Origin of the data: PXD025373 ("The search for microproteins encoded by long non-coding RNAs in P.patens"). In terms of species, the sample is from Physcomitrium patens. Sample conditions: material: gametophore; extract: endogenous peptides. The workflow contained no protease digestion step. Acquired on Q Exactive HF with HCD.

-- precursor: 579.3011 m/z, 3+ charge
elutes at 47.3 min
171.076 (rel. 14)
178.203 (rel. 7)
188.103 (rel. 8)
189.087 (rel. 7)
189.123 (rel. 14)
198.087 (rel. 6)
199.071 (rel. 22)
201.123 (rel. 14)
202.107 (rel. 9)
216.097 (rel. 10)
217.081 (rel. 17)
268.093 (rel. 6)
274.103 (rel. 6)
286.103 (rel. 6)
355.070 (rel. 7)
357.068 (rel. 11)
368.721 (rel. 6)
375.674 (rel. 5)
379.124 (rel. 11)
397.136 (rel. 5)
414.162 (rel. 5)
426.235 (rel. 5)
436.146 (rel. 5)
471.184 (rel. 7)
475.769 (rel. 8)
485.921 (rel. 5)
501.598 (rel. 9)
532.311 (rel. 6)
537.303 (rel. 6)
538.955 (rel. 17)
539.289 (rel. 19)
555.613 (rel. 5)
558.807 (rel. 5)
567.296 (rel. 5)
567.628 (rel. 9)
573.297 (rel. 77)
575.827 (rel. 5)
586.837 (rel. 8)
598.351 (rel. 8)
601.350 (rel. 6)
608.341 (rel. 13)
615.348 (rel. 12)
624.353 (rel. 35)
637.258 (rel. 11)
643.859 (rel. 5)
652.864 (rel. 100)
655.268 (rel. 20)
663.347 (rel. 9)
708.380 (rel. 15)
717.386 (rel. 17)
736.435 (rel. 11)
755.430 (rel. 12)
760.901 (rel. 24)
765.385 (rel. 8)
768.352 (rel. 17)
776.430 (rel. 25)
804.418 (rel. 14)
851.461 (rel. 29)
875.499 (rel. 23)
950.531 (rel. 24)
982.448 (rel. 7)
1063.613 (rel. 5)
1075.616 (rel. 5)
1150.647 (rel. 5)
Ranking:
1. QSSEGPSLVDKAKGYLG - near certain
Chemical formula: C75H122N20O27
Theoretical neutral mass: 1734.8788 Da
Residues the ladder does not order: K13-Y15, L16-G17
Marked peaks: 189.123 = y2, 537.303 = y5, 608.341 = y6, 736.435 = y7, 368.721 = y7++, 851.461 = y8, 426.235 = y8++, 950.531 = y9, 475.769 = y9++, 1063.613 = y10, 532.311 = y10++, 1150.647 = y11, 575.827 = y11++, 624.353 = y12++, 652.864 = y13++, 717.386 = y14++, 760.901 = y15++, 804.418 = y16++, 216.097 = b2, 615.348 = y12-H2O++, 643.859 = y13-H2O++, 708.380 = y14-H2O++, 198.087 = b2-H2O, 199.071 = b2-NH3, 286.103 = b3-NH3, 414.162 = b4-H2O, 471.184 = b5-H2O, 655.268 = b7-H2O, 768.352 = b8-H2O, 982.448 = b10-H2O, 765.385 = b15-H2O++, 188.103 = a2, 573.297 = precursor-H2O+++, 189.087 = int SE-CO, 201.123 = int SL, 217.081 = int SE, 274.103 = int SEG